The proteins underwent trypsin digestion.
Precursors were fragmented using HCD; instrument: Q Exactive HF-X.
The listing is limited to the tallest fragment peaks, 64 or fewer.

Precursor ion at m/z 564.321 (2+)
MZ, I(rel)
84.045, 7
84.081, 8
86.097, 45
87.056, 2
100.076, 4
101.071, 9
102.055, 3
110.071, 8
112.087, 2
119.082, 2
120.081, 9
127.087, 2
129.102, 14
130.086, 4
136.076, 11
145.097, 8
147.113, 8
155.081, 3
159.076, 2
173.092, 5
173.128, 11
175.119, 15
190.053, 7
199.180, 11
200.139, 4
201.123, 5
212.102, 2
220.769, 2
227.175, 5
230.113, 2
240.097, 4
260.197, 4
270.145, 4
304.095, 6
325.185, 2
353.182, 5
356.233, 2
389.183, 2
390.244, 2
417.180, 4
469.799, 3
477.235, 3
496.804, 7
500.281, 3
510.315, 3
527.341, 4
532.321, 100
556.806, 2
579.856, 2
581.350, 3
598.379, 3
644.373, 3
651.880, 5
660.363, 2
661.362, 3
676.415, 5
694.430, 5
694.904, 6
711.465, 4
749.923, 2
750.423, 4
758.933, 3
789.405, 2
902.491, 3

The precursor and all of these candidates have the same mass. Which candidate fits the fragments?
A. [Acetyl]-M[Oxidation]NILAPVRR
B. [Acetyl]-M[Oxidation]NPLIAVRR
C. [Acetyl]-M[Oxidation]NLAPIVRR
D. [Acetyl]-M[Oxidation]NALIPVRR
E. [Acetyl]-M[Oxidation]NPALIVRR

Answer A: [Acetyl]-M[Oxidation]NILAPVRR.

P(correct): 99%
Peaks accounted for:
mz,ion
86.097,immonium L/I
87.056,immonium N
112.087,immonium R-NH3
175.119,y1
190.053,b1
240.097,b2-CH4SO
304.095,b2
353.182,b3-CH4SO
356.233,y6(2+)
389.183,a3
417.180,b3
469.799,y8(2+)
510.315,y4-NH3
527.341,y4
532.321,precursor-CH4SO(2+)
581.350,y5-NH3
598.379,y5
694.430,y6-NH3
711.465,y6